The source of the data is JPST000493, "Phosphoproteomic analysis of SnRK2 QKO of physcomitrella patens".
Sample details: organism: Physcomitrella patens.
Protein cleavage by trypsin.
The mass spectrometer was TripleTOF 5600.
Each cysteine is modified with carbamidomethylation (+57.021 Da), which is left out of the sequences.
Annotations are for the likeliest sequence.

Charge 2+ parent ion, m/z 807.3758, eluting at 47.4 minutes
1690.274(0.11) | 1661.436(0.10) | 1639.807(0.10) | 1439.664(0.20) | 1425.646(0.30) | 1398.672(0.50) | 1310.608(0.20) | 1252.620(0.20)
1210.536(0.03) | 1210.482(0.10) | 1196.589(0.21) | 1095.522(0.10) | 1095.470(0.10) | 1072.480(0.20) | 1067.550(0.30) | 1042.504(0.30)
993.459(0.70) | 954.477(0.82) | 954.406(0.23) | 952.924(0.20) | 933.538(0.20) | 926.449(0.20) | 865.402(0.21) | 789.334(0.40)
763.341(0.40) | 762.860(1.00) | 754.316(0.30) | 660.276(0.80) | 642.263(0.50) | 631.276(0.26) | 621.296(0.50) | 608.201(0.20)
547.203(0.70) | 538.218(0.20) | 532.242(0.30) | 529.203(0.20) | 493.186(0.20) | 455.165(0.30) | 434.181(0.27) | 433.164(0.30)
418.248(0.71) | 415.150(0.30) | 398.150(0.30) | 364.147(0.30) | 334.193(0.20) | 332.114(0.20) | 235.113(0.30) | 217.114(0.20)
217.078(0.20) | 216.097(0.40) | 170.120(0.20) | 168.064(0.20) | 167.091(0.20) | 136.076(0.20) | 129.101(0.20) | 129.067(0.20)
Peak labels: y8 at 954.477, y9 at 1067.550, y12 at 1398.672, b2 at 216.097, b5 at 547.203, b6 at 660.276, y1-H2O at 129.101, b4-NH3 at 415.150, b6-H2O at 642.263
Plausible peptides:
1. QSESDLQKALAES[+79.9663]K (doubtful)
2. QSESDLQKAIAES[+79.9663]K (doubtful)
Mass alone cannot separate the I and L versions.